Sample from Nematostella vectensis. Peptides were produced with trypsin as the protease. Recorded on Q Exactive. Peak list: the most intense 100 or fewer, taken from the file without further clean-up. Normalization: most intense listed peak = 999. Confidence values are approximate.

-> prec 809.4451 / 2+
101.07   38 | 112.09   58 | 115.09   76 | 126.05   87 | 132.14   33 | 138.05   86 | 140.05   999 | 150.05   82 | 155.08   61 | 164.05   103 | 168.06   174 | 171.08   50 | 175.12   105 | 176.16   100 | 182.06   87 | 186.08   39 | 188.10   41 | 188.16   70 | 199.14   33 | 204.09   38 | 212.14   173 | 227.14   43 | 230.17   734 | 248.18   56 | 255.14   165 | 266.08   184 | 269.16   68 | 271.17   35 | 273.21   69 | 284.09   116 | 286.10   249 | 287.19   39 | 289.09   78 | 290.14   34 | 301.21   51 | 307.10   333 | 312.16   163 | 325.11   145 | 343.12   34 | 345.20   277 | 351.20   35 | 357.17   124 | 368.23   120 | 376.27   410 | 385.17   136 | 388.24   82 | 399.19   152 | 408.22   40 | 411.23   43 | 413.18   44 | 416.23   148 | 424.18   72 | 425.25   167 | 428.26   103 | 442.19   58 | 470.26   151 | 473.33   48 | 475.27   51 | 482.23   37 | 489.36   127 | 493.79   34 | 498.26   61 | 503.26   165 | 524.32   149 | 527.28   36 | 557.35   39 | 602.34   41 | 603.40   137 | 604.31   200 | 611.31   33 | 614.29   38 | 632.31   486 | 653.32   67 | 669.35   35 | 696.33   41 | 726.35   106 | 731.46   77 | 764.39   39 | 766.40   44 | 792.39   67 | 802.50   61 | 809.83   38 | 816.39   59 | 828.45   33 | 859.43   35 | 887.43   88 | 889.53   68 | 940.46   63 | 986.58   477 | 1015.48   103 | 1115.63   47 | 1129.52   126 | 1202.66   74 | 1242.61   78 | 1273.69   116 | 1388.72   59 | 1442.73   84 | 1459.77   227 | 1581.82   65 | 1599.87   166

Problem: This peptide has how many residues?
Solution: Its length is 11 residues.

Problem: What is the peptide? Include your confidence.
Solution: {"[TMT6plex]-DASEPSAQNIK[TMT6plex]": 0.99}

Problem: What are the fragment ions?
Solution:
101.07 → imm(Q)
230.17 → whole tag
345.20 → b1
376.27 → y1
385.17 → int. ASEP
388.24 → a2
416.23 → b2
475.27 → a3
489.36 → y2
493.79 → y7++
503.26 → b3
603.40 → y3
604.31 → a4
611.31 → int. PSAQNI
614.29 → b4-H2O
632.31 → b4
731.46 → y4
802.50 → y5
816.39 → b6
859.43 → a7
887.43 → b7
889.53 → y6
986.58 → y7
1015.48 → b8
1115.63 → y8
1129.52 → b9
1202.66 → y9
1242.61 → b10
1273.69 → y10

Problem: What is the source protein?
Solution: Peptidase S1 domain-containing protein (NEMVEDRAFT_v1g124717, A7SNF6), residues 63 to 73.

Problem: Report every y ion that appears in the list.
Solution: y1, y2, y3, y4, y5, y6, y7, y8, y9 and y10.

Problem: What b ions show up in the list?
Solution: b1, b2, b3, b4, b6, b7, b8, b9 and b10.

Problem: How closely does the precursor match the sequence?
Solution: Compared with the calculated m/z (809.4460), the error amounts to -1.2 ppm.